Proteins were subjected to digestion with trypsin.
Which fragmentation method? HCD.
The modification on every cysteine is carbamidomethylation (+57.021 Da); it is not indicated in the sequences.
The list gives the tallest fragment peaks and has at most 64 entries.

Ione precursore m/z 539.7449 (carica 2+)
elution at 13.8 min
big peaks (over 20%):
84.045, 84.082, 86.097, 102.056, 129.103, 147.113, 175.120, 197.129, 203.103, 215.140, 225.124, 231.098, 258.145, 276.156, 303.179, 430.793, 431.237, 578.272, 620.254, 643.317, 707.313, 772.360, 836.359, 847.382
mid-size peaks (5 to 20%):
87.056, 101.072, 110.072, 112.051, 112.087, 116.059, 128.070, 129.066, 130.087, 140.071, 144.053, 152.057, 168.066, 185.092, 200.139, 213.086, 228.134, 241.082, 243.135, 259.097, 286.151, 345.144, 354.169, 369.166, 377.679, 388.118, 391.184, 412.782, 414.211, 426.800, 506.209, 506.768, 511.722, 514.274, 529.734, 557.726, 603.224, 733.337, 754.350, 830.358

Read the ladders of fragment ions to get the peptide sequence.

The neutral mass is 1077.475 Da for the 2+ precursor at m/z 539.7449.

From the C-terminus, the y series, with water plus one proton (19.018) as its origin:
y1 175.120: +156.102 = R
y2 303.179: +128.059 = Q
y3 431.237: +128.058 = Q
y4 578.272: +147.035 = M(+15.99)
y5 707.313: +129.041 = E
y6 836.359: +129.046 = E
The gap from the last y ion to the whole peptide (MH+) is 242.12, which corresponds to possibly E + L/I, or K + N (order not shown)

The steps fix <242.12>EEM(+15.99)QQR, where a mass stands for residues that they leave open.

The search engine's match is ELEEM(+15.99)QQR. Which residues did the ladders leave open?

- EL: calculated 242.127, observed 242.12
The whole peptide comes to 1077.476 Da, against 1077.475 measured.

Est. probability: 0.98
Assigned peaks: 175.120: y1 | 303.179: y2 | 431.237: y3 | 578.272: y4 | 707.313: y5 | 836.359: y6 | 243.135: b2 | 286.151: y2-NH3 | 414.211: y3-NH3 | 514.274: y4-CH4SO | 643.317: y5-CH4SO | 772.360: y6-CH4SO | 225.124: b2-H2O | 354.169: b3-H2O | 102.056: a1 | 215.140: a2 | 84.045: Imm-E-H2O | 86.097: Imm-L/I | 101.072: Imm-Q | 112.087: Imm-R-NH3
Probably co-isolated: TENLNDDEK (2+, m/z 539.24): 147.113: y1 | 231.098: b2 | 276.156: y2 | 345.144: b3 | 391.184: y3 | 506.209: y4 | 620.254: y5 | 733.337: y6 | 847.382: y7